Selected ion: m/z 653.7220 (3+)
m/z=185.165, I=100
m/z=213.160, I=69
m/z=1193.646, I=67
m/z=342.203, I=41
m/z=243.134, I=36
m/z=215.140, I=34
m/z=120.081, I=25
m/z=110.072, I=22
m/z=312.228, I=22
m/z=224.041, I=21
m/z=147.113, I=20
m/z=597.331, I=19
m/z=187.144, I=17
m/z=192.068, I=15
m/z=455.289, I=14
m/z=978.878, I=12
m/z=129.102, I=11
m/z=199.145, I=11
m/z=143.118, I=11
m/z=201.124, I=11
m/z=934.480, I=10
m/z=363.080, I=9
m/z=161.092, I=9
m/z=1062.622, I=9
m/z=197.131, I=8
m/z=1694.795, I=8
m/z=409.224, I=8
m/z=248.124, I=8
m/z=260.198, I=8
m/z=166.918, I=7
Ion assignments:
147.113 → y1 +K
260.198 → y2 +L
187.144 → y3++ +L
1193.646 → y11
597.331 → y11++
213.160 → b2 +VL
342.203 → b3 +E
455.289 → b4 +L
129.102 → y1-H2O
185.165 → a2
199.145 → int. VV
201.124 → int. SI
215.140 → int. LE-CO
243.134 → int. LE
312.228 → int. LVV
110.072 → H immonium
Likeliest peptide: VLELVVIPADHSIAELLK
Certainty: 0.90
Modifications: none; Molecular formula: C91H155N21O26; Theoretical neutral mass: 1958.1452 Da; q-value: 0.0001; Source protein: HTH-type transcriptional repressor GamR (gamR, O31459); Protein positions: 96-113; Protein's organism: Bacillus subtilis; Precursor neutral mass: 1958.144 Da

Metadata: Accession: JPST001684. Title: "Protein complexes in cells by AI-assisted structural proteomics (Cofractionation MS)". The sample was sourced from Bacillus subtilis subsp. subtilis str. 168. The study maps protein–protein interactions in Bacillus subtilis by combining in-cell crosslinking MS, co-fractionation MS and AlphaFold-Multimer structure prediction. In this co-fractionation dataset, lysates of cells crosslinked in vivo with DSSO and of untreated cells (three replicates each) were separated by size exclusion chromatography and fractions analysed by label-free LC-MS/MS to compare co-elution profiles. The sample: strain: 168. The protein sample was treated with trypsin for digestion. Measured on Q Exactive.